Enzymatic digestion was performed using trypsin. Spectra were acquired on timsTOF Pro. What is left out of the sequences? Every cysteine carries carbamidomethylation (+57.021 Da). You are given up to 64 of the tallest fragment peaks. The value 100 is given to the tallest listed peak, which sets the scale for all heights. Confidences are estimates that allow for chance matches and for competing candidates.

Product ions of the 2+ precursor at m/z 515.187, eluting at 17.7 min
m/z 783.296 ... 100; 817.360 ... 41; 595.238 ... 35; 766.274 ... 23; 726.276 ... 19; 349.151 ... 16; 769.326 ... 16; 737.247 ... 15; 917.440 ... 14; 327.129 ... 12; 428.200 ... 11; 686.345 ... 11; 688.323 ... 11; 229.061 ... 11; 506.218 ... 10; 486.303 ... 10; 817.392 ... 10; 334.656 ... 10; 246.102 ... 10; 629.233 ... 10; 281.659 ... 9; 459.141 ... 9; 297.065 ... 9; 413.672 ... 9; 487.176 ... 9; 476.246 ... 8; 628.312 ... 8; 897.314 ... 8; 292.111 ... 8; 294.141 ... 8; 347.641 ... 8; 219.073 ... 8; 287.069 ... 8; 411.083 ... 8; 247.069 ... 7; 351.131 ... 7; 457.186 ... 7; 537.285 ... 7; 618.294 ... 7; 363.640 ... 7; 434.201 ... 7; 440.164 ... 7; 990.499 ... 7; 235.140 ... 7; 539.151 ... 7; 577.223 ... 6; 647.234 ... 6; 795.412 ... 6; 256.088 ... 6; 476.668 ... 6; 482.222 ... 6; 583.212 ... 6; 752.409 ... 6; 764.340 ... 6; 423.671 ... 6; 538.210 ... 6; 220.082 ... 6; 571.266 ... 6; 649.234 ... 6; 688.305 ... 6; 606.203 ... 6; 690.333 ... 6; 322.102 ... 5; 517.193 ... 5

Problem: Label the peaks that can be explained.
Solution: b2-H2O (229.06), b2 (247.07), y6 2+ (363.64), y4 (538.21), y5 (595.24), b6 (606.20), y6 (726.28), b7 (737.25), y7-NH3 (766.27), y7 (783.30), y8-NH3 (897.31)

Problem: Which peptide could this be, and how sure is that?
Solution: DMGMGNMHH
Confidence: 0.99